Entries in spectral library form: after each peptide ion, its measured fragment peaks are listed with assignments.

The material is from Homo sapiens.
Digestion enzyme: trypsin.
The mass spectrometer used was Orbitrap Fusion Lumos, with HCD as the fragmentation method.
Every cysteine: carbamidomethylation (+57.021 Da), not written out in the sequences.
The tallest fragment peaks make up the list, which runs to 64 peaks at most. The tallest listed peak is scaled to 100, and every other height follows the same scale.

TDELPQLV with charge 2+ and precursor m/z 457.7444
110.07 16
115.09 22
118.09 33 y1
120.08 9
129.10 7
136.08 13
143.08 7
158.09 15
159.09 9
168.08 7
170.15 21
171.08 7
175.12 22
185.16 11
189.09 10 a2
197.13 6
198.12 13
201.12 7
212.10 12
217.08 41 b2
226.12 100
231.17 36 y2
243.13 10
255.11 19
272.14 16
283.10 15
284.09 8
285.12 12
287.15 9
294.14 20
294.18 7
299.15 9
322.18 6
328.11 6 b3-H2O
329.67 8
339.20 32 int LPQ
346.12 85 b3
358.16 8 int DEL
369.74 27
379.17 6
380.16 11
383.74 7
392.74 7
396.20 11
397.18 8
405.15 7
422.18 10
423.16 30
429.22 14
431.21 15
439.20 31
439.26 7 y4-NH3
440.19 61
455.21 7 int DELP
555.28 7
556.26 17 b5
573.29 9
601.42 10
629.41 28
656.33 11 a6
658.34 19
666.31 9 b6-H2O
684.32 24 b6
701.39 13
Certainty: probable

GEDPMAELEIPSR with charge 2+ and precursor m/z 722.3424
110.07 12
120.08 32
127.09 9
129.10 16
133.04 22
136.08 49
147.11 12
155.08 12
159.09 13
162.02 12
169.13 13
173.13 9
175.12 31 y1
178.24 9
179.05 100
185.09 9
187.07 16 b2
197.13 12
200.10 12
201.11 13
201.12 13
213.09 10
215.14 12
227.10 20
229.10 11
249.16 10
250.09 48
251.10 17
258.09 10
259.09 10
277.12 11
279.10 10
283.14 16
284.12 16
311.14 23
328.16 10
346.18 12
359.20 42 y3
360.13 12
373.12 21
378.14 12
388.22 11
395.16 13
447.22 9
472.29 19 y4
528.76 30
572.80 27
573.31 26
601.33 20 y5
714.42 20 y6
715.26 13
715.42 23
843.46 18 y7
844.46 29
870.39 9
877.48 31
914.50 19 y8
915.50 29
992.51 10
1046.53 14
1056.52 15
1073.60 32
1143.59 13
1144.59 21
Certainty: confident